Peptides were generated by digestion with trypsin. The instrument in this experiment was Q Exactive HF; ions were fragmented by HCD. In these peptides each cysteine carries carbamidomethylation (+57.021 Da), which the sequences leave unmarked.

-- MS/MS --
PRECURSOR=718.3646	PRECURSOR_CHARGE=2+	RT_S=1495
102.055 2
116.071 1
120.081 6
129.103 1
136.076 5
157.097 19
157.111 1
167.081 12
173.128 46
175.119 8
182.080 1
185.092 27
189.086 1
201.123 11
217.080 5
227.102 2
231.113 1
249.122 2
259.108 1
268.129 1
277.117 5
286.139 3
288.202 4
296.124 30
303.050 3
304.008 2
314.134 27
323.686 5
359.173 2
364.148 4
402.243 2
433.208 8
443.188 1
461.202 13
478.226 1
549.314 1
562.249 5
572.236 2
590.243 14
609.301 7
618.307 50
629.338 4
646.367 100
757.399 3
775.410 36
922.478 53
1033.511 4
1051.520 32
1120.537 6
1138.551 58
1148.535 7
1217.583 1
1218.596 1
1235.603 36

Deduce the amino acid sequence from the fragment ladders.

In neutral form, the 2+ precursor at m/z 718.3646 has a mass of 1434.715 Da.

For the y series, read from the C-terminus and start from water plus a proton (19.018):
y1 175.119: +156.101 = R
y2 288.202: +113.083 = L/I
y3 402.243: +114.041 = N
y4 549.314: +147.071 = F
y5 646.367: +97.053 = P
y6 775.410: +129.043 = E
y7 922.478: +147.068 = F
y8 1051.520: +129.042 = E
y9 1138.551: +87.031 = S
y10 1235.603: +97.052 = P
Gap between the last y ion and the whole peptide (MH+): 200.12 = a gap that could be L/I + S, or T + V

b series, N-terminal residue first, counted from a proton (1.007):
b2 201.123: +200.116 = a gap that could be L/I + S, or T + V
b ion 1148.535: +947.412 = residues not identified by this step
Step from the last b ion to MH+ less water: 269.18 = a gap that could be L/I + R

Result: [200.116]PSEFEPFNLR, incomplete where a mass is shown. L stands for leucine or isoleucine, which have the same mass.

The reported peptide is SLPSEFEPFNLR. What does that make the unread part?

200.116 Da is SL, whose residues add up to 200.116.
Calculated mass 1434.714 Da; observed 1434.715 Da.

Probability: 99%
Peak annotations: y1 = 175.119; y2 = 288.202; y3 = 402.243; y4 = 549.314; y5 = 646.367; y6 = 775.410; y7 = 922.478; y8 = 1051.520; y9 = 1138.551; y10 = 1235.603; y10 2+ = 618.307; b2 = 201.123; b10 = 1148.535; y5-NH3 = 629.338; y6-H2O = 757.399; y8-H2O = 1033.511; y9-H2O = 1120.537; y10-H2O = 1217.583; y10-H2O 2+ = 609.301; a2 = 173.128; PS-CO internal = 157.097; PS-H2O internal = 167.081; PS internal = 185.092; SE-CO internal = 189.086; SE internal = 217.080; EP internal = 227.102; EF-CO internal = 249.122; EF-H2O internal = 259.108; EF internal = 277.117; PSE-H2O internal = 296.124; PSE internal = 314.134; PFN internal = 359.173; SEF internal = 364.148; PSEF internal = 461.202; PSEFE internal = 590.243; Imm-E = 102.055; Imm-F = 120.081; y10-H2O iso1 = 1218.596